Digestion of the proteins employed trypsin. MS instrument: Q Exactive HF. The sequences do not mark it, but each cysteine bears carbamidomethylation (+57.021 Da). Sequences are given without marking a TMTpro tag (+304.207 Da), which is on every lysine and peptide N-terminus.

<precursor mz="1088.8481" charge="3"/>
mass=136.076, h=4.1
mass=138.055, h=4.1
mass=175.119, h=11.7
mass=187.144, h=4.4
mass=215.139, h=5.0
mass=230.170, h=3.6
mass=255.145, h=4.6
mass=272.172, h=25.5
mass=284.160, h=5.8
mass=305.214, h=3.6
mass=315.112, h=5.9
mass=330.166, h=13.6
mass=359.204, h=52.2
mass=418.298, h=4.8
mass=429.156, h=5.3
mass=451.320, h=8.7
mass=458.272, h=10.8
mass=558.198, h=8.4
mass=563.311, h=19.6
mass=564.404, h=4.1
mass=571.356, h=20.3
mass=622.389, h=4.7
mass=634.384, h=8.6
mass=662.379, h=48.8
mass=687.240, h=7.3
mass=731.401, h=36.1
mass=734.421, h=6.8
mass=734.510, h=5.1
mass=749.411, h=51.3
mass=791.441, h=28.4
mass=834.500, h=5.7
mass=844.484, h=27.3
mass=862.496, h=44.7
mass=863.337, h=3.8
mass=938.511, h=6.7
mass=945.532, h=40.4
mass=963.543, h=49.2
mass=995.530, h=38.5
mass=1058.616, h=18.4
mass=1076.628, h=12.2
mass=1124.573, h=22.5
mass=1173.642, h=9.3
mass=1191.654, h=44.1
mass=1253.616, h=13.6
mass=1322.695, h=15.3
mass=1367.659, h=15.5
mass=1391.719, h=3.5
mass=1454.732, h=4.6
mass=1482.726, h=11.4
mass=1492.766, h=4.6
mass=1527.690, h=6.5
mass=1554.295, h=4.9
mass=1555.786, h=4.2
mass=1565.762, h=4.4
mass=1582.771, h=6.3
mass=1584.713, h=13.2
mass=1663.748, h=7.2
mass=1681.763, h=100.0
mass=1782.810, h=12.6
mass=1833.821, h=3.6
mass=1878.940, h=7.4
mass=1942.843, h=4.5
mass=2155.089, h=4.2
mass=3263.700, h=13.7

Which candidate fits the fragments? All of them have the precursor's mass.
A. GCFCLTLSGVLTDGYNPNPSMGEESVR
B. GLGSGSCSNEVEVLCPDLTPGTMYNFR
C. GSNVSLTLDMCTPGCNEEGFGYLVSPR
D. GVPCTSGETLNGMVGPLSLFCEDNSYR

Best fit: C
Matches (b and y ions) = 1 for A, 1 for B, 26 for C and 1 for D.

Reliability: very strong
Assigned peaks:
| m/z | ion |
|---|---|
| 175.119 | y(1) |
| 272.172 | y(2) |
| 359.204 | y(3) |
| 458.272 | y(4) |
| 571.356 | y(5) |
| 734.421 | y(6) |
| 791.441 | y(7) |
| 938.511 | y(8) |
| 995.530 | y(9) |
| 1124.573 | y(10) |
| 1253.616 | y(11) |
| 1367.659 | y(12) |
| 1527.690 | y(13) |
| 1584.713 | y(14) |
| 1681.763 | y(15) |
| 1782.810 | y(16) |
| 1942.843 | y(17) |
| 563.311 | b(3) |
| 662.379 | b(4) |
| 749.411 | b(5) |
| 862.496 | b(6) |
| 963.543 | b(7) |
| 1076.628 | b(8) |
| 1191.654 | b(9) |
| 1322.695 | b(10) |
| 1482.726 | b(11) |
| 255.145 | y(2)-NH3 |
| 1663.748 | y(15)-H2O |
| 731.401 | b(5)-H2O |
| 844.484 | b(6)-H2O |
| 945.532 | b(7)-H2O |
| 1058.616 | b(8)-H2O |
| 1173.642 | b(9)-H2O |
| 1565.762 | b(12)-H2O |
| 634.384 | a(4) |
| 834.500 | a(6) |
| 1454.732 | a(11) |
| 187.144 | internal-LT-CO |
| 215.139 | internal-LT |
| 284.160 | internal-VSP |
| 315.112 | internal-PGC |
| 330.166 | internal-TLD |
| 429.156 | internal-PGCN |
| 558.198 | internal-PGCNE |
| 687.240 | internal-PGCNEE |
| 136.076 | imm Y |
| 305.214 | tag ion |